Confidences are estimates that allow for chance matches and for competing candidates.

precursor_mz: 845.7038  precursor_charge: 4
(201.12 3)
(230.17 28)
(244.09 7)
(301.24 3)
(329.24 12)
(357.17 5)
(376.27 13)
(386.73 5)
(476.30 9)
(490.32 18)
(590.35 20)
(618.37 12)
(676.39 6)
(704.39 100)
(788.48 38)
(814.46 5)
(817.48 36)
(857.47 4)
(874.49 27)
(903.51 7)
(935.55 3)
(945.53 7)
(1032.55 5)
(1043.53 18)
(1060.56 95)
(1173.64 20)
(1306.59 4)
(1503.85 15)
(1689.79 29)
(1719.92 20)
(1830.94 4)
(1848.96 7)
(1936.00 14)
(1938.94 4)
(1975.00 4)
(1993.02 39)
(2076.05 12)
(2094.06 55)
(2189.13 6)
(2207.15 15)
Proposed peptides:
1) [TMT6plex]-VFNNIGADLLTGSESENK[TMT6plex]EDGLQNK[TMT6plex] - 0.99
PTMs: a TMT 6/10/11-plex tag on the N-terminus, a TMT 6/10/11-plex tag on K18 and a TMT 6/10/11-plex tag on K25; Calculated monoisotopic mass: 3378.7876 Da; Mass error: -0.4 ppm; Matched intensity: 93%; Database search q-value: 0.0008; Source protein: SCY1-like protein 2 (SCYL2, Q6P3W7); Location: 648-672; Residues whose order the peaks leave open: S15-E16, N17-K18, G21-L22
Fragment ions:
m/z 704.39: b4
m/z 1060.56: b8
m/z 2094.06: y15
m/z 1993.02: y14
m/z 788.48: y5
m/z 817.48: b5
m/z 230.17: whole tag
m/z 874.49: b6
m/z 590.35: b3
m/z 1719.92: y11
m/z 1173.64: b9
m/z 1043.53: b8-NH3
m/z 490.32: y2
m/z 2207.15: y16
m/z 1503.85: y9
m/z 1936.00: y13
m/z 376.27: y1
m/z 329.24: b1
m/z 618.37: y3
m/z 2076.05: y15-H2O
m/z 476.30: b2
m/z 1848.96: y12
m/z 244.09: internal-EN
m/z 903.51: y6
m/z 945.53: b7
m/z 2189.13: y16-H2O
m/z 676.39: a4
m/z 1032.55: y7
m/z 357.17: internal-IGAD
m/z 857.47: b6-NH3
m/z 1830.94: y12-H2O
m/z 1975.00: y14-H2O
m/z 301.24: a1

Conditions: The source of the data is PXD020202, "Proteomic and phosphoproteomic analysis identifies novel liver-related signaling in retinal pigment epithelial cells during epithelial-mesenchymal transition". The analysed material came from Homo sapiens. Sample conditions: strain: hiPSC-derived retinal pigment epithelium (from IMR-90 fibroblast iPSCs); material: cells. Enzyme used for proteolysis: trypsin. What were the spectra measured on? Q Exactive. The peak lists were processed by MaxQuant, which moves fragments of known charge to their 1+ m/z.